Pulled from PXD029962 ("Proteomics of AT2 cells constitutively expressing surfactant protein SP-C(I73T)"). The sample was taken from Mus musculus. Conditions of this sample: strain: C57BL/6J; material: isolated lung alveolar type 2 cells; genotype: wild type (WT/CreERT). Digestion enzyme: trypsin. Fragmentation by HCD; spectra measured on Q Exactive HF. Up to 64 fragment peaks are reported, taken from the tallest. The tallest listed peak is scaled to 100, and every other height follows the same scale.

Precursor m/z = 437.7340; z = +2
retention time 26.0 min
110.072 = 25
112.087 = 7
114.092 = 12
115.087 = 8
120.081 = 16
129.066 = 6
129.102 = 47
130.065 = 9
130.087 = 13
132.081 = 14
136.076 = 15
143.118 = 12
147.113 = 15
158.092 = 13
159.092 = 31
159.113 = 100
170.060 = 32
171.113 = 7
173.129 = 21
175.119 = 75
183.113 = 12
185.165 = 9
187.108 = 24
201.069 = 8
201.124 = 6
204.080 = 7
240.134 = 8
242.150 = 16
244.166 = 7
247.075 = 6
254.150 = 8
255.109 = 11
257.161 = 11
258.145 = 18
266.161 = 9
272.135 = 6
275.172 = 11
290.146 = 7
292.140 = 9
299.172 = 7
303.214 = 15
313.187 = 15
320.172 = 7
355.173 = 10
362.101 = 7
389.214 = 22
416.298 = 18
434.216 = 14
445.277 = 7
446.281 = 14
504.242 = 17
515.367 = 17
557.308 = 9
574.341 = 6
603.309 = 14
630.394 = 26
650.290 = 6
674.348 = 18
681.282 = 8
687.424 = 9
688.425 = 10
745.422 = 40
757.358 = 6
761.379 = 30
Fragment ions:
112.09 → imm(R-NH3)
158.09 → y1-NH3
173.13 → a2
175.12 → y1
183.11 → b2-H2O
201.12 → b2
240.13 → int(SAV-H2O)
244.17 → a3
254.15 → b3-H2O
258.15 → int(SAV)
272.14 → y2-H2O
290.15 → y2
389.21 → y3
504.24 → y4
603.31 → y5
674.35 → y6
761.38 → y7
Hits:
#1 ISAVDVDR 90%
Modified residues: none
Chemical formula: C36H63N11O14
Theoretical neutral mass: 873.4556 Da
Matched intensity: 28%
Bonds covered: 7 of 7
Organism: Mus musculus
Precursor neutral mass: 873.453 Da
Residues whose order the peaks leave open: none